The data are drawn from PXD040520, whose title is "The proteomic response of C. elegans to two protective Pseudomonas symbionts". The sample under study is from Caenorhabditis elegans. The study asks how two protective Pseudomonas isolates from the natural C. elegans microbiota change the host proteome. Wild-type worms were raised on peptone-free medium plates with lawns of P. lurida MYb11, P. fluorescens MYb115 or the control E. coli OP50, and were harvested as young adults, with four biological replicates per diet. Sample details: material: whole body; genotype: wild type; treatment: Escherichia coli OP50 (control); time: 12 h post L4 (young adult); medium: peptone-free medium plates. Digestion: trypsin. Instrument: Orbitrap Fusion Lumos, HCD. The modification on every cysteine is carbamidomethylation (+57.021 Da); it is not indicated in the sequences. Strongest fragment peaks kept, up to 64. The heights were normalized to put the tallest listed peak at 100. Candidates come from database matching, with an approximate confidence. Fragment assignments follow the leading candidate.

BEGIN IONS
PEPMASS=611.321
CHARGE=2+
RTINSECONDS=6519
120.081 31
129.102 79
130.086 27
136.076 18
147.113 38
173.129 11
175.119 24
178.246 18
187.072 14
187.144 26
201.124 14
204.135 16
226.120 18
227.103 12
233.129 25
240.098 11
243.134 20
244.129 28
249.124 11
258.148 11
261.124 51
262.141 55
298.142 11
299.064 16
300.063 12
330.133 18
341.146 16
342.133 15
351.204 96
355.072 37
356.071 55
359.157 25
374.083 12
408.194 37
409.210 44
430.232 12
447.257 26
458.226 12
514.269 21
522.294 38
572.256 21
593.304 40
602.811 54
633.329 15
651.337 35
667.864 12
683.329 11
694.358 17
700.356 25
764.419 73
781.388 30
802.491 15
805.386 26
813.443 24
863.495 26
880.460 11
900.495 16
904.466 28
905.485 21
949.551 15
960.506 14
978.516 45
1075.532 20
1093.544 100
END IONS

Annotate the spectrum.
m/z 120.081: imm F
m/z 129.102: y1-H2O
m/z 130.086: y1-NH3
m/z 147.113: y1
m/z 226.120: b2-H2O
m/z 227.103: b2-NH3
m/z 243.134: int(LE)
m/z 244.129: b2
m/z 262.141: y2
m/z 330.133: int(DDV)
m/z 341.146: b3-H2O
m/z 342.133: b3-NH3
m/z 359.157: b3
m/z 409.210: y3
m/z 430.232: a4
m/z 458.226: b4
m/z 522.294: y4
m/z 602.811: precursor-NH3++
m/z 633.329: y5-H2O
m/z 651.337: y5
m/z 683.329: b6-NH3
m/z 700.356: b6
m/z 764.419: y6
m/z 813.443: b7
m/z 863.495: y7
m/z 960.506: b8
m/z 978.516: y8
m/z 1075.532: b9
m/z 1093.544: y9

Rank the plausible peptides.
1) KDDVLELFDK	99%

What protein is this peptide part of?
Insulin-degrading enzyme (CELE_F44E7.4, O16249), residues 975 to 984.